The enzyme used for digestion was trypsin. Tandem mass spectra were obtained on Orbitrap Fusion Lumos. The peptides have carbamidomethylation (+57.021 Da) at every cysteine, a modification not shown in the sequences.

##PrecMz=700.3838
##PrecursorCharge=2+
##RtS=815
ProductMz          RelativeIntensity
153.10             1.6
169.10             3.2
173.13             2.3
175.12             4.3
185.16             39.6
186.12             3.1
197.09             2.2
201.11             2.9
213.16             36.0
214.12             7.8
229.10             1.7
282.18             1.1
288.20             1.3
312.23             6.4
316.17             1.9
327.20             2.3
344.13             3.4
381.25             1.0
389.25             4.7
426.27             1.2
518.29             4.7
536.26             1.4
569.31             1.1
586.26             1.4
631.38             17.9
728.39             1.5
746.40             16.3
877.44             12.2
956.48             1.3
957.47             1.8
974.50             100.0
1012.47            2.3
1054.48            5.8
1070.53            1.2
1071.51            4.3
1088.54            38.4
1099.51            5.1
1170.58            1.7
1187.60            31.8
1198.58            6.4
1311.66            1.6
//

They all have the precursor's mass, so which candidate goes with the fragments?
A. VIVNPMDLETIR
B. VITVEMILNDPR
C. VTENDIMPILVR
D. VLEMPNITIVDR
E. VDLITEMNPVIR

VIVNPMDLETIR, labeled A.

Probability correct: 99%
Fragment assignments: [(974.50, "y8"), (185.16, "a2"), (1088.54, "y9"), (213.16, "b2"), (1187.60, "y10"), (631.38, "y5"), (746.40, "y6"), (877.44, "y7"), (214.12, "internal-VN"), (312.23, "b3"), (518.29, "y4"), (389.25, "y3"), (1071.51, "y9-NH3"), (175.12, "y1"), (344.13, "internal-PMD"), (186.12, "internal-VN-CO"), (201.11, "internal-PM-CO"), (327.20, "internal-IVN"), (957.47, "y8-NH3"), (1170.58, "y10-NH3"), (229.10, "internal-PM"), (728.39, "y6-H2O"), (536.26, "y9-NH3^2+"), (956.48, "y8-H2O"), (288.20, "y2"), (1070.53, "y9-H2O"), (426.27, "b4")]